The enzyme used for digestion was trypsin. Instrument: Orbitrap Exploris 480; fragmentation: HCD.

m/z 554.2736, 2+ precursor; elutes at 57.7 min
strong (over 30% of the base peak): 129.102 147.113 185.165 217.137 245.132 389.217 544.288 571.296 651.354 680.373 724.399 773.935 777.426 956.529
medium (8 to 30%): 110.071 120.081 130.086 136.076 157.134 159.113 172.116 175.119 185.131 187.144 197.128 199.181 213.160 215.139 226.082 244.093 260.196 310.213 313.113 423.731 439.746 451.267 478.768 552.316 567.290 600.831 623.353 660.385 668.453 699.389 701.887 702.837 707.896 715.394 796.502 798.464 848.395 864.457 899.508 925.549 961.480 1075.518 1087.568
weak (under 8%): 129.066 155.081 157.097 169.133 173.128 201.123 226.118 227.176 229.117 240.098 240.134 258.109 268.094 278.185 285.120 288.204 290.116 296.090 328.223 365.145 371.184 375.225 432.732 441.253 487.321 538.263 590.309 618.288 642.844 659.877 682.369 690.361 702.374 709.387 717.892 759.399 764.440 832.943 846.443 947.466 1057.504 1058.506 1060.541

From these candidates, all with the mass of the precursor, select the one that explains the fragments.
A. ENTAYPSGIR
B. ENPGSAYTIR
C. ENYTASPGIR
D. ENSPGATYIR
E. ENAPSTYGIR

Choice D, ENSPGATYIR. Compare the matched b and y ions: 5 for A, 7 for B, 5 for C, 11 for D and 5 for E.

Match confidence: 99%
Peak annotations:
* 175.119 = y1
* 288.204 = y2
* 451.267 = y3
* 552.316 = y4
* 623.353 = y5
* 680.373 = y6
* 777.426 = y7
* 389.217 = y7^2+
* 864.457 = y8
* 432.732 = y8^2+
* 244.093 = b2
* 846.443 = y8-18
* 423.731 = y8-18^2+
* 961.480 = y9-17
* 226.082 = b2-18
* 313.113 = b3-18
* 226.118 = int(PGA)
* 136.076 = imm Y